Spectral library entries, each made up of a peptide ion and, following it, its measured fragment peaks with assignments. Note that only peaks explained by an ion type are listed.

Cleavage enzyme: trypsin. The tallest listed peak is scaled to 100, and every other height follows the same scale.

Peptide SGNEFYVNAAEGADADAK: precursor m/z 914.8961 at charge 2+
259.098	6	b3
360.146	4	a4
371.115	2	b4-NH3
388.143	16	b4
404.206	2	y4
518.183	6	b5-NH3
519.236	8	y5
535.208	20	b5
590.274	6	y6
647.297	14	y7
680.257	11	b6-H2O
681.242	2	b6-NH3
698.272	25	b6
776.335	10	y8
780.311	2	b7-NH3
797.335	5	b7
842.870	2	y16^2+
847.376	6	y9
911.386	3	b8
918.408	16	y10
1032.448	21	y11
1053.465	2	b10
1131.537	5	y12
1294.584	2	y13
1295.585	2	y13 isotope
1828.791	100	precursor
ID confidence: 99%

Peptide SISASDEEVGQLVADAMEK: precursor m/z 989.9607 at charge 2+
341.178	6	b4-H2O
359.199	4	b4
398.240	2	int VGQL
407.191	4	y3
478.232	8	y4
593.253	12	y5
664.291	19	y6
690.296	5	b7
758.841	2	y14-NH3^2+
763.365	17	y7
801.321	6	b8-H2O
810.868	3	y15^2+
819.329	14	b8
876.454	9	y8
900.390	6	b9-H2O
918.399	17	b9
1004.505	5	y9
1061.526	25	y10
1160.577	2	y11
1161.591	3	y11 isotope
1216.577	5	b12
1761.803	5	y17-NH3
1778.804	20	y17
1978.927	100	precursor
ID confidence: 99%